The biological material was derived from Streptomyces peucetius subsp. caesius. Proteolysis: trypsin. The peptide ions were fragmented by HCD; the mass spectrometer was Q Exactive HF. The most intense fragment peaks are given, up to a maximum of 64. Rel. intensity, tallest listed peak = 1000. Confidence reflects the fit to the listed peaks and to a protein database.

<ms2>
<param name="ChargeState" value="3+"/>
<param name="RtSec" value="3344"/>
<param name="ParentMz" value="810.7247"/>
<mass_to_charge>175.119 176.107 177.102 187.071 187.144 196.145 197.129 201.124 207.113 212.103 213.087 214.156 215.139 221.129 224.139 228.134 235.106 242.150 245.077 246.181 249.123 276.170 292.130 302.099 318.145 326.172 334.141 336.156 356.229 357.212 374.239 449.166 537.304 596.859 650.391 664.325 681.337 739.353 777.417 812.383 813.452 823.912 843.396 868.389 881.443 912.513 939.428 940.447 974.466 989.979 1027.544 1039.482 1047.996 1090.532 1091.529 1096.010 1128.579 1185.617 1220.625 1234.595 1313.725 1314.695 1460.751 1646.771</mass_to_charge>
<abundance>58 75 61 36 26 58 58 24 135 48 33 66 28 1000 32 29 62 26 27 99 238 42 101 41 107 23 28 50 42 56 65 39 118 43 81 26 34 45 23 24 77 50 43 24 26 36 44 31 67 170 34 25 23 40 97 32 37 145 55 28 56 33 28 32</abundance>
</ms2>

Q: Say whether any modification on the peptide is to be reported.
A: Yes, this peptide has deamidation on N7.

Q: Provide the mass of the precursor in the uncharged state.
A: Evaluating 3 × (m/z − 1.00728) gives 2429.152 Da.

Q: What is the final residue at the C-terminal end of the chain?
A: K = lysine.

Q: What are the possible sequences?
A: {"TFSFGEN[Deamidated]GEFKGTDVYLYQVK": "95%"}

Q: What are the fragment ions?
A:
- y2 +VK, 246.181
- y3 +Q, 374.239
- y4 +Y, 537.304
- y5 +L, 650.391
- y6 +Y, 813.452
- y7 +V, 912.513
- y8 +D, 1027.544
- y9 +T, 1128.579
- y10 +G, 1185.617
- y11 +K, 1313.725
- y12 +F, 1460.751
- y14²⁺ +GE, 823.912
- y15²⁺ +N[Deamidated], 881.443
- y17²⁺ +GE, 974.466
- y18²⁺ +F, 1047.996
- y19²⁺ +S, 1091.529
- b2 +TF, 249.123
- b3 +S, 336.156
- y3-H2O, 356.229
- y3-NH3, 357.212
- y18-NH3²⁺, 1039.482
- b3-H2O, 318.145
- a2, 221.129
- GE internal, 187.071
- FS-CO internal, 207.113
- QV internal, 228.134
- FS internal, 235.106
- EN[Deamidated] internal, 245.077
- FK internal, 276.170
- YQ internal, 292.130
- GEN[Deamidated] internal, 302.099
- FGE internal, 334.141
- FGEN[Deamidated] internal, 449.166

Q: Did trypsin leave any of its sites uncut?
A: 1 missed: after K11.

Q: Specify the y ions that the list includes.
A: y2, y3, y4, y5, y6, y7, y8, y9, y10, y11, y12, y14, y15, y17, y18 and y19.

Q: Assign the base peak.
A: Peak at m/z 221.129, assigned a2: the first 2 residues (TF), charge 1+, minus CO.